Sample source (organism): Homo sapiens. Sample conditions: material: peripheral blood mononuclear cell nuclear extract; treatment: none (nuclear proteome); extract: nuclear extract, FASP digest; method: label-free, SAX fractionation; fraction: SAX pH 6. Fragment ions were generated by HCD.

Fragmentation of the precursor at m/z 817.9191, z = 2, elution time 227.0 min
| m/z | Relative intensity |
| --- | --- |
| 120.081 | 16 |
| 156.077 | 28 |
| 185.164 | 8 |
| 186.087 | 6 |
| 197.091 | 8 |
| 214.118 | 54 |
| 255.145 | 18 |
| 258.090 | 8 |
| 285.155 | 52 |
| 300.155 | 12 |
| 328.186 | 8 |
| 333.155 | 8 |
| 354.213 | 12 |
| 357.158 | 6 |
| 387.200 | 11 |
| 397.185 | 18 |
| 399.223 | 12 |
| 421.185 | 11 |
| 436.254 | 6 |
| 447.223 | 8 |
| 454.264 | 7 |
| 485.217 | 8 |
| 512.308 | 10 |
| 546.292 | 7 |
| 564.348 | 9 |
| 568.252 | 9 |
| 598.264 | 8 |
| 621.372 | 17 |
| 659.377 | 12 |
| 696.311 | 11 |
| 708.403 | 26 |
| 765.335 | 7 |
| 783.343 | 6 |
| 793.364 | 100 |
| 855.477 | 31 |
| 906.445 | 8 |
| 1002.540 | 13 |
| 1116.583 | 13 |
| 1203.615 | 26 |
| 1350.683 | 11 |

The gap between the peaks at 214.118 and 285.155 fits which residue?
For a gap of 71.037, the match is alanine (A), with residue mass 71.037.

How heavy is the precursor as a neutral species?
It is 1633.824 Da, since (m/z − 1.00728) × 2 gives that value.

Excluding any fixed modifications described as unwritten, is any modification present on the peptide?
None.

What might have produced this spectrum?
  VNAFSNFFSGPIVVH, 99%

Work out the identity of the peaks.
{"F immonium": 120.081, "y1": 156.077, "internal NA": 186.087, "b2-17": 197.091, "b2": 214.118, "y2": 255.145, "b3": 285.155, "internal NAF": 333.155, "y3": 354.213, "y5": 564.348, "y6": 621.372, "y7": 708.403, "y8": 855.477, "y9": 1002.540, "y10": 1116.583, "y11": 1203.615, "y12": 1350.683}

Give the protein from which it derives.
Receptor-type tyrosine-protein phosphatase C (PTPRC, P08575), residues 838 to 852.

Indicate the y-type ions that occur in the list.
y1, y2, y3, y5, y6, y7, y8, y9, y10, y11 and y12.